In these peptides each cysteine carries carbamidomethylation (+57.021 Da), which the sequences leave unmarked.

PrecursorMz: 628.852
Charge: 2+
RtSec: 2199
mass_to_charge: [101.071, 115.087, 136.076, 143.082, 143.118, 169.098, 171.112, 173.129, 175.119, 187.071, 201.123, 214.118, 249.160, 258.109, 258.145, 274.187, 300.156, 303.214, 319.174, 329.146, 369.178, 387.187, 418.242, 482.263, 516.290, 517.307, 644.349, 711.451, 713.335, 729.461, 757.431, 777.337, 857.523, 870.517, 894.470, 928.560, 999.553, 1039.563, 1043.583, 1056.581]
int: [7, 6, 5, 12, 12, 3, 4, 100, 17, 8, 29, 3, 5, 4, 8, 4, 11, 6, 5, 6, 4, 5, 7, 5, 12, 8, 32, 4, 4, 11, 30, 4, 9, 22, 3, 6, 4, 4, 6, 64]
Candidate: AAADAQVLVVGSR
Assignment confidence: secure
Modified residues: none
Calculated mass: 1255.6884 Da
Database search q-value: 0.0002
Observed mass: 1255.689 Da
Residues whose order the peaks leave open: V7-L8, G11-S12
Assigned peaks:
101.07  imm Q
115.09  a2
143.08  b2
175.12  y1
214.12  b3
258.11  int(AAD)
319.17  y3
329.15  b4
418.24  y4
517.31  y5
711.45  y7-H2O
729.46  y7
857.52  y8
928.56  y9
1043.58  y10
Probably co-isolated: TVGELIQNQVR [z=2] - b2 201.12, b3 258.15, y2 274.19, b4 387.19, y4 516.29, y5 644.35, y6 757.43, y7 870.52, y9 1056.58

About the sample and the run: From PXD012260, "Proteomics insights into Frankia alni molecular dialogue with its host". Source species: Frankia alni ACN14a. The proteins had been digested by trypsin. MS instrument: Q Exactive.